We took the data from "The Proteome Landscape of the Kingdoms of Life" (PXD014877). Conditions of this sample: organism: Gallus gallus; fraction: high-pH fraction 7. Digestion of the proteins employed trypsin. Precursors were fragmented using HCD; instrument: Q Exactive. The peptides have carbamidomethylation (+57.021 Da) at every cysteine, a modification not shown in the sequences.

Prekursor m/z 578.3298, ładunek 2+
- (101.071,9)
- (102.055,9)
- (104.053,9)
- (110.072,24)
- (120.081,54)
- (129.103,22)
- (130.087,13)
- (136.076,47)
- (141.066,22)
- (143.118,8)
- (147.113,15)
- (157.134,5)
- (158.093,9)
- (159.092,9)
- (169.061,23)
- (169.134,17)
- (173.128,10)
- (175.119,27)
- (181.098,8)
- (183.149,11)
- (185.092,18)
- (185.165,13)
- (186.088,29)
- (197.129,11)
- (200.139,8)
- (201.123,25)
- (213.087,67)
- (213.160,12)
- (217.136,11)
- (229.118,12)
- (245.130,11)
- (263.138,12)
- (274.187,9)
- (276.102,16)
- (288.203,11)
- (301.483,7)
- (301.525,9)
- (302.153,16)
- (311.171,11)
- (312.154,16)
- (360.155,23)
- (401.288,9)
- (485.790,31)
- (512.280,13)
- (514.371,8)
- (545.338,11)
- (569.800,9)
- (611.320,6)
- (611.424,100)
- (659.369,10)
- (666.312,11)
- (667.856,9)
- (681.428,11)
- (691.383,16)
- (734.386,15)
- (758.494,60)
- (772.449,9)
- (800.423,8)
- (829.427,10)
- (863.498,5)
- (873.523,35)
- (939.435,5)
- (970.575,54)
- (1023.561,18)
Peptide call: ANPDFPILIR, high
PTMs: none; Precursor error: +0.2 ppm; Intensity explained: 41%; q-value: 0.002; From protein: NADH dehydrogenase [ubiquinone] 1 alpha subcomplex subunit 2 (NDUFA2, A0A8V0YC52); Species: Gallus gallus; Measured neutral mass: 1154.645 Da; Order not shown by the fragments: A1-N2
Interpreted peaks: 120.081 = imm F | 158.093 = a2 | 169.061 = b2-NH3 | 175.119 = y1 | 186.088 = b2 | 288.203 = y2 | 360.155 = internal PDF | 401.288 = y3 | 485.790 = y8(2+) | 514.371 = y4 | 611.424 = y5 | 758.494 = y6 | 873.523 = y7 | 970.575 = y8